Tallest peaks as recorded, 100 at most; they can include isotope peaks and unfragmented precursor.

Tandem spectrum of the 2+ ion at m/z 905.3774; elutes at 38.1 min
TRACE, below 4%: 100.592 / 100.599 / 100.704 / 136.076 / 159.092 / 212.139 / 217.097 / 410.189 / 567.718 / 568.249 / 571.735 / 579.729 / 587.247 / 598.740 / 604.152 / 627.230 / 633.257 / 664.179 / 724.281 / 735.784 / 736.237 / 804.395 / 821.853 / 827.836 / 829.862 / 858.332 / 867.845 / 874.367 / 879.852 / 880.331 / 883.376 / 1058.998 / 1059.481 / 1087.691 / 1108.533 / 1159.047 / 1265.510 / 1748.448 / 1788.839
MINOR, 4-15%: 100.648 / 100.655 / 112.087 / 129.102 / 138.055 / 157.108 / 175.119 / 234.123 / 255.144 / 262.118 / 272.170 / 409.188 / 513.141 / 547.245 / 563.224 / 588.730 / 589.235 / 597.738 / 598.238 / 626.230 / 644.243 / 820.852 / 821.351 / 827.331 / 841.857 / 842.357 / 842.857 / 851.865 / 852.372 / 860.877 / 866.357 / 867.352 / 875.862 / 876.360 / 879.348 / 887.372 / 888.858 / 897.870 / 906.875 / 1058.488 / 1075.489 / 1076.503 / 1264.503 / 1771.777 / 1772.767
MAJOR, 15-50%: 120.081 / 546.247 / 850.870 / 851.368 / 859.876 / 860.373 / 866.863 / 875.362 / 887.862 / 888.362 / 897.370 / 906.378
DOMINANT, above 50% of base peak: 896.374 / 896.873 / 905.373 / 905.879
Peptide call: NFFVC[Carbamidomethyl]AFKPDGGC[Carbamidomethyl]PR with a calcium ion in place of two protons (+37.947 Da) (unlocalised)
How sure: 0.90
Protein: Lectin (LOC106597314, A0A1S3QVR5)
Residues: 167-181
Organism: Salmo salar
What each peak is: [(905.373, "parent 2+"), (905.879, "parent 2+ isotope"), (896.873, "parent-NH3 2+"), (896.374, "parent-H2O 2+"), (897.370, "parent-NH3 2+ isotope"), (906.378, "parent 2+ 2nd isotope"), (546.247, "y5"), (120.081, "immonium F"), (409.188, "b3"), (234.123, "a2"), (272.170, "y2"), (897.870, "parent-NH3 2+ 2nd isotope"), (906.875, "parent 2+ 3rd isotope"), (1264.503, "b10"), (262.118, "b2"), (175.119, "y1"), (157.108, "y1-H2O"), (547.245, "y5 isotope"), (255.144, "y2-NH3"), (112.087, "immonium R-NH3"), (563.224, "y10-NH3 2+"), (571.735, "y10 2+"), (1265.510, "b10 isotope"), (410.189, "b3 isotope")]

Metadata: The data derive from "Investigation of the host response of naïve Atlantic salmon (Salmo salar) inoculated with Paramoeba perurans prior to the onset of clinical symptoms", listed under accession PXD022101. Sampled organism(s): Salmo salar. Sample details: material: blood serum. Digested with trypsin. The fragmentation method was HCD, and the measurements were made on Q Exactive.